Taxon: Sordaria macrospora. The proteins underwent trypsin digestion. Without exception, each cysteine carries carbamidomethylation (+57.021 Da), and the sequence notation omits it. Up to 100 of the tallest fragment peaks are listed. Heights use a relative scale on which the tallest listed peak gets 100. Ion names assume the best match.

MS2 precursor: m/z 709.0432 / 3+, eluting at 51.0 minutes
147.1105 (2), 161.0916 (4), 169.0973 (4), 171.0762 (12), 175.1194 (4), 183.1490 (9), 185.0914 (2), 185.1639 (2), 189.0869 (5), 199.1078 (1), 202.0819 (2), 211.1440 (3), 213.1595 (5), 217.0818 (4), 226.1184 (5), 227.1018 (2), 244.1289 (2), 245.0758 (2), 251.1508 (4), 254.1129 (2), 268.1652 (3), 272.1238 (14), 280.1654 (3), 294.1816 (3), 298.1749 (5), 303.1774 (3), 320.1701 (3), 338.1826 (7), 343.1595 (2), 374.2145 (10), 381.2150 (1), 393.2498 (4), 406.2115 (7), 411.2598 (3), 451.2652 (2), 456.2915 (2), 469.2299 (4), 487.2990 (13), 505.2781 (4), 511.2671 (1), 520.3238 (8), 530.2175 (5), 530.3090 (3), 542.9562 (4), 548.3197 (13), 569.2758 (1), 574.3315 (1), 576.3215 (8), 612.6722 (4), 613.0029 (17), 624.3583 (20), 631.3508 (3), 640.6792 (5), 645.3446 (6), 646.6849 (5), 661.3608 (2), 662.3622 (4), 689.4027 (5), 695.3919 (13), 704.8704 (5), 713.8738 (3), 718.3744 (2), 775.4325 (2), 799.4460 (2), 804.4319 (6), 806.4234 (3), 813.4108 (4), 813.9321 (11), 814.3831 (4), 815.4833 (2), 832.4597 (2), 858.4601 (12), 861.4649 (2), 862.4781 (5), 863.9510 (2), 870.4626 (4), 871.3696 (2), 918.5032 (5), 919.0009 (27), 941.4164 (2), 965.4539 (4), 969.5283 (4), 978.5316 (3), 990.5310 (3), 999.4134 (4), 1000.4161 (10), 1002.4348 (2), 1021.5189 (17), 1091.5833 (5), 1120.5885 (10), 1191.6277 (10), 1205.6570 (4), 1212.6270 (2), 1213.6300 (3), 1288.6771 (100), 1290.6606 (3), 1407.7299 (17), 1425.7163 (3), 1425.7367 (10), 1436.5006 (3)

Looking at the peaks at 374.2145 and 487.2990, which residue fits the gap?
Subtraction gives 113.0845, which matches the residue mass of leucine or isoleucine (L/I) (113.0841).

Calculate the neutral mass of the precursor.
Neutral mass: 2124.108 Da; formula: (m/z − 1.00728) × 3.

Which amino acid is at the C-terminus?
Arginine (R).

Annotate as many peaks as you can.
175.1194 y1 | 303.1774 y3 | 374.2145 y4 | 487.2990 y5 | 624.3583 y6 | 695.3919 y7 | 858.4601 y8 | 1021.5189 y9 | 511.2671 y9++ | 1120.5885 y10 | 1191.6277 y11 | 1288.6771 y12 | 1425.7367 y13 | 918.5032 y17++ | 612.6722 y17+++ | 189.0869 b2 | 804.4319 y15-H2O++ | 861.4649 y16-NH3++ | 171.0762 b2-H2O | 272.1238 b3-H2O | 161.0916 a2 | 169.0973 int. PA | 183.1490 int. PI-CO | 199.1078 int. TP | 211.1440 int. PI | 251.1508 int. LH | 268.1652 int. PAV | 280.1654 int. PIS-H2O | 298.1749 int. PIS | 320.1701 int. SLH-H2O | 338.1826 int. SLH | 411.2598 int. PISL | 451.2652 int. ISLH | 548.3197 int. PISLH

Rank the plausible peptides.
STTPISLHPAVYYAHLAGAR (prob. 0.99)